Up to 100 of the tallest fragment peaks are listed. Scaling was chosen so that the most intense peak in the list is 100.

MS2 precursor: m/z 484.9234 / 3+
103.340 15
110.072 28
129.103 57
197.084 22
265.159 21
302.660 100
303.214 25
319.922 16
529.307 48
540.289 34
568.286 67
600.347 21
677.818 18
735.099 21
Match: RPADGAPSTAPEKR (prob. 90%)
Chemical formula: C60H101N21O21
Calculated mass: 1451.7481 Da
Precursor error: +0.2 ppm
Backbone bonds with an ion: 4 of 13
Order not shown by the fragments: R1-A6, P7-T9, P11-E12, K13-R14
Identified fragments: 568.286: b(6) | 529.307: y(4) | 540.289: a(6) | 303.214: y(2) | 265.159: y(4)(2+) | 600.347: y(5)

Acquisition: Organism of origin: Echinococcus multilocularis. The sample: material: metacestode vesicle tissue; method: nanoLC C18, Q Exactive, data-dependent label-free. Digestion: trypsin. Fragmentation mode: HCD.